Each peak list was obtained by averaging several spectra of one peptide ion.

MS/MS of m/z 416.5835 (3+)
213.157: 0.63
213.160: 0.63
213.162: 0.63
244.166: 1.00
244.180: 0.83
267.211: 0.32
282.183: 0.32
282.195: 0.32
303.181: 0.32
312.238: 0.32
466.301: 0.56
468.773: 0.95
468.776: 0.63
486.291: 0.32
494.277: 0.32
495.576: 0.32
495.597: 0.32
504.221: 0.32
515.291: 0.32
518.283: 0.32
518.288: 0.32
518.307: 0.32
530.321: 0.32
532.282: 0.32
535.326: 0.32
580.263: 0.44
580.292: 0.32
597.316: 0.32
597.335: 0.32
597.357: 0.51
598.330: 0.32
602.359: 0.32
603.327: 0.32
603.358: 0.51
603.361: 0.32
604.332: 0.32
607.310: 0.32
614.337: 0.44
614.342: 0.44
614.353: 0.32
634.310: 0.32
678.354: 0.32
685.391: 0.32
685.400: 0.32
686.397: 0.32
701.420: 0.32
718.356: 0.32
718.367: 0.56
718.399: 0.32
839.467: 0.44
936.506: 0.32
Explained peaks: 244.17 (y(2) +PK); 486.29 (y(4) +EI); 614.35 (y(5) +Q); 685.39 (y(6) +A); 839.47 (y(8) +GP); 936.51 (y(9) +P); 468.77 (y(9) 2+); 518.29 (y(10) 2+ +V); 213.16 (b(2) +VL); 312.24 (b(3) +V); 466.30 (b(5) +PG); 597.32 (y(5)-NH3)
Best hit: VLVPGPAQEIPK
Confidence: 99%
Close rivals: none
Modified residues: none; Chemical formula: C58H98N14O16; Monoisotopic mass: 1246.7285 Da; Share of listed intensity explained: 28%; Residues the ladder does not order: V1-L2, E9-I10, P11-K12

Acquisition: Organism(s): Zea mays. Fragmentation = CID.